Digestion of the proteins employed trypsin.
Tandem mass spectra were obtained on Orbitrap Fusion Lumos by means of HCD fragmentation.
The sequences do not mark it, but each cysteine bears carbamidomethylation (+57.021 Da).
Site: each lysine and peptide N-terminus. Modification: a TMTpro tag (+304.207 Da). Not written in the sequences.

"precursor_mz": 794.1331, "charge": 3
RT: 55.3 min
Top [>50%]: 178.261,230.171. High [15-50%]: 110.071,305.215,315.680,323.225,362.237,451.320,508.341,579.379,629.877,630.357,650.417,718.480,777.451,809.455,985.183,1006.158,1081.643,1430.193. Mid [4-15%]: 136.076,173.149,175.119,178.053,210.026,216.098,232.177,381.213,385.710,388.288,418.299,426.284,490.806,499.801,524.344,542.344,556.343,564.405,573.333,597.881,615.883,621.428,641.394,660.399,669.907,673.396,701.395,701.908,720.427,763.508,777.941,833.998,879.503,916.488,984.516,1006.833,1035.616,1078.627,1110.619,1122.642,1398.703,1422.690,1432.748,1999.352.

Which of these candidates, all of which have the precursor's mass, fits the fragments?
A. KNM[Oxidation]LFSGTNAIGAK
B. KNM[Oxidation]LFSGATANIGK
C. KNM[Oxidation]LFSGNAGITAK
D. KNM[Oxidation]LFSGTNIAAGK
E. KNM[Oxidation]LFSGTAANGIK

D
Compare the matched b and y ions: 12 for A, 11 for B, 10 for C, 14 for D and 11 for E.

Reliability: near certain, 99%
Fragment matches:
tag ion	305.215
b2++	426.284
y1	451.320
b3++	499.801
y2	508.341
b4++	556.343
y3	579.379
b5++	629.877
y4	650.417
b6++	673.396
b7++	701.908
y5	763.508
b9++	809.455
y8	1035.616
y9	1122.642